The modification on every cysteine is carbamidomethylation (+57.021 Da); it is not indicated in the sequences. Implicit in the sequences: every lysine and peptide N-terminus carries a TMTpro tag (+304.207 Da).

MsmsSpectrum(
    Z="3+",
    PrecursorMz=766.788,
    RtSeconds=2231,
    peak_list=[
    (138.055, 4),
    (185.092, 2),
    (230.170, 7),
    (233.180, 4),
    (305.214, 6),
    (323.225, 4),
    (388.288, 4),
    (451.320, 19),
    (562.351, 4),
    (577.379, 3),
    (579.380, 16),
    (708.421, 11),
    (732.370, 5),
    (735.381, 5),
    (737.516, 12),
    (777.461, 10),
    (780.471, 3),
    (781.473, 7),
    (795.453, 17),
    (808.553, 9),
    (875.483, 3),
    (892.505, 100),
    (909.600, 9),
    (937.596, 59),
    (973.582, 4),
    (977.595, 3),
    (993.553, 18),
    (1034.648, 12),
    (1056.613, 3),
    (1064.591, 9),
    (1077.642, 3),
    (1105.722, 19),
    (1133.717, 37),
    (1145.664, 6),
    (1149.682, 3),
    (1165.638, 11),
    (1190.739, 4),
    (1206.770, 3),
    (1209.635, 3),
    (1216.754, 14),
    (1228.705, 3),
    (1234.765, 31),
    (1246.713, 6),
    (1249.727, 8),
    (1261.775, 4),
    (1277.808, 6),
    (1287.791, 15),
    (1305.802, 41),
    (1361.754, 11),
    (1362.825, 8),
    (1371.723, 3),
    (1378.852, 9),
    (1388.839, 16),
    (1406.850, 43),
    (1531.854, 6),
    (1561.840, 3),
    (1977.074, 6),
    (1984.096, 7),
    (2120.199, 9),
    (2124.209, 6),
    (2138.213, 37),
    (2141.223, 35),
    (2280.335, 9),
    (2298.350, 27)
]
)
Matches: {"KAEPVTATPSEQK": "very high"}
Chemical formula: C83[13C]21H175N19[15N]6O31
Intensity explained: 72%
Cleavages seen: 12 of 12
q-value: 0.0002
Protein match: Alpha/beta-tubulin-N-acetyltransferase 9 (Nat9, F7FH79)
Protein positions: 243-255
Taxon: Rattus norvegicus
Measured neutral mass: 2297.342 Da
Fragment assignments:
internal PS: 185.092
whole tag: 305.214
y1+: 451.320
y2-NH3+: 562.351
y2+: 579.380
y3+: 708.421
b1+: 737.516
y4+: 795.453
b2+: 808.553
y5-NH3+: 875.483
y5+: 892.505
a3+: 909.600
b3+: 937.596
y6+: 993.553
b4+: 1034.648
y7+: 1064.591
a5+: 1105.722
b5+: 1133.717
precursor++: 1149.682
y8+: 1165.638
a6+: 1206.770
b6-H2O+: 1216.754
b6+: 1234.765
a7+: 1277.808
b7-H2O+: 1287.791
b7+: 1305.802
y10+: 1361.754
a8+: 1378.852
b8-H2O+: 1388.839
b8+: 1406.850
y12+: 1561.840
precursor+: 2298.350

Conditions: This one is from Rattus norvegicus. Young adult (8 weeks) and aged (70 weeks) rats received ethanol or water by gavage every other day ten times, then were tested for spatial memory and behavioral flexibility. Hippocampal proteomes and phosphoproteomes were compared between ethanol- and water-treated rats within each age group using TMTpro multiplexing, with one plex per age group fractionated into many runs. Experimental condition: material: hippocampus; time: aged (70 weeks old at start); tmt mix: ethanol gavage and water gavage rats; fraction: 17. The proteins were cleaved with trypsin. Instrument used: Q Exactive HF.